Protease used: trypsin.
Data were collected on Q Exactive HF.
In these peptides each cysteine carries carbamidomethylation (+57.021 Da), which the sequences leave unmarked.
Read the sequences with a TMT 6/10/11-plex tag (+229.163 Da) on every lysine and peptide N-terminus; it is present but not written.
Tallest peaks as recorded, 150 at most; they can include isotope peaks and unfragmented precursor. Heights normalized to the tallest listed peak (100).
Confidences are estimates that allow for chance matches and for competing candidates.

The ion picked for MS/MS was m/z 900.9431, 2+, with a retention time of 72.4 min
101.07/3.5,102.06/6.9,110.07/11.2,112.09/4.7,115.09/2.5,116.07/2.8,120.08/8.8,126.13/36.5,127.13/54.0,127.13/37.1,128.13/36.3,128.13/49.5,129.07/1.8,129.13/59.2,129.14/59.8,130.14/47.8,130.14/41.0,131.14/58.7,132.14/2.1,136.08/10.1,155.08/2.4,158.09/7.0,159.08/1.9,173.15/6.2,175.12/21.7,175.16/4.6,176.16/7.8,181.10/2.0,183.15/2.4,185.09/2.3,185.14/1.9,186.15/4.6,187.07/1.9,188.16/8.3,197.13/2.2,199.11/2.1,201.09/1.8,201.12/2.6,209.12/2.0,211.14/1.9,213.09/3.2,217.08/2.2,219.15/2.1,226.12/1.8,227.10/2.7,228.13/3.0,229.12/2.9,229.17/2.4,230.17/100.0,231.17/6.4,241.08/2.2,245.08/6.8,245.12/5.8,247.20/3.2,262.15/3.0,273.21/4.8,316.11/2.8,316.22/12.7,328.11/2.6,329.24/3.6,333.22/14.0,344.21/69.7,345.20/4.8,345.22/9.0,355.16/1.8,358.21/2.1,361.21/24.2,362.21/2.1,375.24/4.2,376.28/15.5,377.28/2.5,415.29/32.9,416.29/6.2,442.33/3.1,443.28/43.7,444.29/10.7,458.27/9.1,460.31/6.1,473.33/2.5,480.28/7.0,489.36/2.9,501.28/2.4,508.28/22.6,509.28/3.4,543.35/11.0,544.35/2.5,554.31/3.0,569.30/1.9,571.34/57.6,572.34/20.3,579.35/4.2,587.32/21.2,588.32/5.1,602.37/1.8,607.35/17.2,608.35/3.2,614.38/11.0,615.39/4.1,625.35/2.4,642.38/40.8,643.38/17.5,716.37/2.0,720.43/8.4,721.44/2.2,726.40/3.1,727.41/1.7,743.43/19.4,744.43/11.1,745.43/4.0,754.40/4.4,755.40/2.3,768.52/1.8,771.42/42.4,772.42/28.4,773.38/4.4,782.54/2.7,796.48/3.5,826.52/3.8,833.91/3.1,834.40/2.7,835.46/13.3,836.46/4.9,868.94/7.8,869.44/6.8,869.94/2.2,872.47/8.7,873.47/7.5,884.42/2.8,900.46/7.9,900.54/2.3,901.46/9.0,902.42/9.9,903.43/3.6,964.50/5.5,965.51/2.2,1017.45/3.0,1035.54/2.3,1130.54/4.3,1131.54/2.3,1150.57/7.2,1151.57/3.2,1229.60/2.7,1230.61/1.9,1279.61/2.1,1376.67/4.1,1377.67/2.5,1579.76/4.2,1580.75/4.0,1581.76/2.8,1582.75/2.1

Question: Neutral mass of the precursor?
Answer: Mass (neutral) 1799.872 Da, computed as (m/z − 1.00728) × 2.

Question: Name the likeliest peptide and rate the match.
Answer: MFVLDEADEM(+15.99)LSR
Certainty: 0.99

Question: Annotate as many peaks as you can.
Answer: 102.06 imm. E | 112.09 imm. R-NH3 | 120.08 imm. F | 126.13 tag reporter | 127.13 tag reporter | 127.13 tag reporter | 128.13 tag reporter | 128.13 tag reporter | 129.13 tag reporter | 129.14 tag reporter | 130.14 tag reporter | 130.14 tag reporter | 131.14 tag reporter | 132.14 tag reporter isotope | 158.09 y1-NH3 | 175.12 y1 | 230.17 intact tag | 231.17 intact tag isotope | 245.12 y2-NH3 | 262.15 y2 | 333.22 a1 | 358.21 y3-NH3 | 361.21 b1 | 362.21 b1 isotope | 375.24 y3 | 458.27 y4-CH4SO | 480.28 a2 | 508.28 b2 | 509.28 b2 isotope | 579.35 a3 | 587.32 y5-CH4SO | 588.32 y5-CH4SO isotope | 607.35 b3 | 608.35 b3 isotope | 720.43 b4 | 721.44 b4 isotope | 773.38 y7-CH4SO | 835.46 b5 | 836.46 b5 isotope | 868.94 precursor-CH4SO++ | 869.44 precursor-CH4SO++ isotope | 869.94 precursor-CH4SO++ 2nd isotope | 902.42 y8-CH4SO | 903.43 y8-CH4SO isotope | 964.50 b6 | 965.51 b6 isotope | 1017.45 y9-CH4SO | 1035.54 b7 | 1130.54 y10-CH4SO | 1131.54 y10-CH4SO isotope | 1150.57 b8 | 1151.57 b8 isotope | 1229.60 y11-CH4SO | 1230.61 y11-CH4SO isotope | 1279.61 b9 | 1376.67 y12-CH4SO | 1377.67 y12-CH4SO isotope

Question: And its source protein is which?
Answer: Eukaryotic initiation factor 4A-I (Eif4a1, P60843), residues 178 to 190; it is shared, with other genes numbering 1.

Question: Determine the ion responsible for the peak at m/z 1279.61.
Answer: The signal at m/z 1279.61 corresponds to b9, namely the first 9 residues (MFVLDEADE), charge 1+.